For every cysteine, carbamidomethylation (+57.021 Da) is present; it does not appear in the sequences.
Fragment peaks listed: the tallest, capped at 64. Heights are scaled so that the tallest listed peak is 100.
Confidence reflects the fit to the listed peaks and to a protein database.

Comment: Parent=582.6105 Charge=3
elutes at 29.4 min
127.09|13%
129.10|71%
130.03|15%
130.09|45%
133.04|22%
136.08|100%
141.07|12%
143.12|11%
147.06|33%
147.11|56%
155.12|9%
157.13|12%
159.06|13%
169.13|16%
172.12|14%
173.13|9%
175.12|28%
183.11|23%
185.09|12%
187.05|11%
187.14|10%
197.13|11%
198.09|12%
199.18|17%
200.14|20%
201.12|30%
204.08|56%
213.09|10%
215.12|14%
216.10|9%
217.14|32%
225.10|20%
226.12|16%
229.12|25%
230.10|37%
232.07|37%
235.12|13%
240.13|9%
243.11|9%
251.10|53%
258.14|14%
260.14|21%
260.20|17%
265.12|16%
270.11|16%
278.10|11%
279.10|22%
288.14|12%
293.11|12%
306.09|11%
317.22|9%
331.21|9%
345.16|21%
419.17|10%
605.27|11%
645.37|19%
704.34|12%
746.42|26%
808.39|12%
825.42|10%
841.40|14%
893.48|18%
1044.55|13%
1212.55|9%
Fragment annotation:
m/z 129.10: y1-H2O+
m/z 130.09: y1-NH3+
m/z 133.04: immonium C(cam)
m/z 147.11: y1+
m/z 215.12: y4-NH3++
m/z 225.10: b2+
m/z 317.22: y3+
m/z 808.39: y7+
Peptide call: SHPGDFTPVCTTELGK
Certainty: low
Next best: nothing close
Measured neutral mass: 1744.810 Da

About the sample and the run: Digestion enzyme: trypsin. Fragmented by HCD.